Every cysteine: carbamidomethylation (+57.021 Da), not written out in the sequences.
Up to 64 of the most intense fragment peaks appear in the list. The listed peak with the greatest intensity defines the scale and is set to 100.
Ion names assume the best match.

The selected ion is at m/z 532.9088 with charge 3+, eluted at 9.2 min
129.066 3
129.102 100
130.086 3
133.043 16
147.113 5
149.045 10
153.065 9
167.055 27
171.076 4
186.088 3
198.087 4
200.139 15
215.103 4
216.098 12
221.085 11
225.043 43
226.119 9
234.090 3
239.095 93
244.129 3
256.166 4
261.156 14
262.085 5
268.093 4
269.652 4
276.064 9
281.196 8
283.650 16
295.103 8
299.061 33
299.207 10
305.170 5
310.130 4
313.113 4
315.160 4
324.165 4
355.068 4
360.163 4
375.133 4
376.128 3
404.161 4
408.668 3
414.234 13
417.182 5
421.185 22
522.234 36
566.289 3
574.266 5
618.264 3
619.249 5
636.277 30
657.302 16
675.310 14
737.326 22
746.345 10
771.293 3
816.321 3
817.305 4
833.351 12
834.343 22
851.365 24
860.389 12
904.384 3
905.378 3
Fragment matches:
ion	m/z
y1 +K	147.11
y2 +N	261.16
y3 +C	421.19
y4 +T	522.23
y5 +N	636.28
y6 +T	737.33
y7 +N	851.37
b2 +AK	200.14
b3 +V	299.21
b4 +D	414.23
b5 +C	574.27
b6 +T	675.31
b7 +A	746.35
b8 +N	860.39
y1-H2O	129.10
y1-NH3	130.09
y2-NH3	244.13
y3-NH3	404.16
y5-H2O	618.26
y5-NH3	619.25
y5-NH3++	310.13
y6-H2O++	360.16
y7-H2O	833.35
y7-NH3	834.34
y7-H2O++	417.18
y8-H2O	904.38
y8-NH3	905.38
b3-H2O	281.20
b6-H2O	657.30
AN internal	186.09
NT-H2O internal	198.09
VD internal	215.10
NT internal	216.10
CT-CO internal	234.09
CT internal	262.09
DC internal	276.06
VDC internal	375.13
NTC internal	376.13
imm(C(cam))	133.04
Rank 1: AKVDCTANTNTCNK 99%
Mods: only the fixed ones
Molecular formula: C61H105N21O25S2
Error: +0.9 ppm
Bonds covered: 12 of 13
Protein match: Protein disulfide-isomerase A3 (PDIA3, P30101)
Species: Homo sapiens
Observed mass: 1595.705 Da
Stretches of unproven order: A1-K2

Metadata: The sample originates from Homo sapiens. The study develops a chemoproteomic method to map and quantify protein S-sulfenylation sites in human cells using an alkynyl probe, click chemistry with light or heavy azido-biotin tags, and streptavidin peptide capture. Mapping runs were done in RKO cells, and light/heavy quantification runs compared EGF-stimulated A431 cells and hydrogen peroxide-treated cells with their controls within mixed runs. The sample: material: cells; extract: streptavidin-enriched probe-labelled cysteine peptides; method: light/heavy isotopic azido-biotin labelling, quantification. Dissociation method: HCD.